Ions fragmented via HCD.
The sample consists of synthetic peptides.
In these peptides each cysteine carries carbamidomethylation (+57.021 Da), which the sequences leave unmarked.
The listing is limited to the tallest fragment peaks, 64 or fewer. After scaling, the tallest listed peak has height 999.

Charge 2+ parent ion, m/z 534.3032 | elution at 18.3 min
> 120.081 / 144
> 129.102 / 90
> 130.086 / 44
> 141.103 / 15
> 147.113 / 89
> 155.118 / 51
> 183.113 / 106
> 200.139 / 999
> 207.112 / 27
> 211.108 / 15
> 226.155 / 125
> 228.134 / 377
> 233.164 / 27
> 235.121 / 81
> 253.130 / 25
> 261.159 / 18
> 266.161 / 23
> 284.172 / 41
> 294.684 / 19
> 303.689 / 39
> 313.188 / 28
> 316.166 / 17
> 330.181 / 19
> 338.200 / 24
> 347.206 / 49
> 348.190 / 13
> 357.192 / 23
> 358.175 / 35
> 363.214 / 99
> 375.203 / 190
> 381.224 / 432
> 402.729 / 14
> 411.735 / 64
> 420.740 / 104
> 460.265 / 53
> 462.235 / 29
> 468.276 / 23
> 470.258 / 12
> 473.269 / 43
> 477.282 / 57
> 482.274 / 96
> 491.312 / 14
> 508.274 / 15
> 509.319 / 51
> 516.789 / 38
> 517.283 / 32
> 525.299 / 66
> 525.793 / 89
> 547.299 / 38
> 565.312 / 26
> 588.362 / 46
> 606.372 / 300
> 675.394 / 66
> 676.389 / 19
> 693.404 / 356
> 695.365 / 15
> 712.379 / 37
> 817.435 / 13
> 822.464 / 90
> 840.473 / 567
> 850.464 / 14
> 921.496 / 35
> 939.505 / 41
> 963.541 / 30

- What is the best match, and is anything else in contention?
  NLFSPKPHK
Reliability: 0.99

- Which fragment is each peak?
  200.139: a2
840.473: y7
381.224: y3
228.134: b2
693.404: y6
606.372: y5
375.203: b3
120.081: imm. F
226.155: internal-PK
420.740: y7^2
363.214: y3-H2O
822.464: y7-H2O
129.102: y1-H2O
525.793: prec-NH3^2
147.113: y1
235.121: internal-PH
675.394: y6-H2O
525.299: prec-H2O^2
411.735: y7-H2O^2
477.282: y8^2
460.265: internal-PKPH
509.319: y4
347.206: y6^2
130.086: y1-NH3
284.172: y2
303.689: y5^2
358.175: b3-NH3
921.496: b8
462.235: b4
313.188: internal-SPK
233.164: internal-LF-CO
338.200: y6-H2O^2
357.192: b3-H2O
266.161: y2-H2O
468.276: y8-H2O^2
330.181: internal-LFS-H2O
261.159: internal-LF
211.108: b2-NH3
491.312: y4-H2O
348.190: internal-LFS

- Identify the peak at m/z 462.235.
  m/z 462.235 = b4; the first 4 residues (NLFS), charge 1+.